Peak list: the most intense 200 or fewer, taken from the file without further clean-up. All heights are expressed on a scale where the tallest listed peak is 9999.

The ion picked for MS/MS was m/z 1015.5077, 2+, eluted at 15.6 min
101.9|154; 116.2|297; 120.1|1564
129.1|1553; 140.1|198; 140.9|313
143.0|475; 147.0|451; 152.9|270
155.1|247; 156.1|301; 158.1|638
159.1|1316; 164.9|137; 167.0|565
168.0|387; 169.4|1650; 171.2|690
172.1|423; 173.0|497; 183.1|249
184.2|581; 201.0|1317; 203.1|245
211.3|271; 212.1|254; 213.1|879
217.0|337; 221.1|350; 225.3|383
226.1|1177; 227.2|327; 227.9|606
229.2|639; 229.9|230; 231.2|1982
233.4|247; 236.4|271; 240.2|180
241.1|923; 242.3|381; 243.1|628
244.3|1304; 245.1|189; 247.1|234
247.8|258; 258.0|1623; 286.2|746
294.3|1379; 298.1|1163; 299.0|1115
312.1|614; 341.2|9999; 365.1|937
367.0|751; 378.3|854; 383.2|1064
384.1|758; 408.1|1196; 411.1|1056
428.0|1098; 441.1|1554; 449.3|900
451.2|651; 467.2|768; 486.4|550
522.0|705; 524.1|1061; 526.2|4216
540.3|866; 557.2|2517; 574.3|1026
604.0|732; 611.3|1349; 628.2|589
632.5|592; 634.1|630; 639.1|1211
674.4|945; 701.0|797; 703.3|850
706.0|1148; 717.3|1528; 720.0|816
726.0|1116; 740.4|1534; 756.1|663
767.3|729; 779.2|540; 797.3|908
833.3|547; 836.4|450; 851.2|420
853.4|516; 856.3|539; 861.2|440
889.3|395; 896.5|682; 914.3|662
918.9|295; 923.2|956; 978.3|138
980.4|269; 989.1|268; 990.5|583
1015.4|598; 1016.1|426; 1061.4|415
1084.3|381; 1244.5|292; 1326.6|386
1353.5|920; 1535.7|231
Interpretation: (-17.03)-QEGLDLTGTAATATSFAAPPK - firm
Calculated monoisotopic mass: 2029.0004 Da
Precursor mass error: +0.2 ppm
Measured neutral mass: 2029.001 Da
Fragment matches:
imm. F	120.1
y1-H2O	129.1
y1	147.0
a2	213.1
y2-H2O	226.1
b2	241.1
y2	244.3
b3	298.1
y3	341.2
a4	383.2
b4	411.1
b5	526.2
a6	611.3
b6	639.1
y7	717.3
b7	740.4
b8	797.3
y9	889.3
y10	990.5

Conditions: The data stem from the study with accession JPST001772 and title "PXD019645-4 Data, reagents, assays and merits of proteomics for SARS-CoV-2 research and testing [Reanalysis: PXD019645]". enzyme=trypsin. Recorded on Orbitrap Fusion Lumos. Fragment tolerance: 0.5 m/z.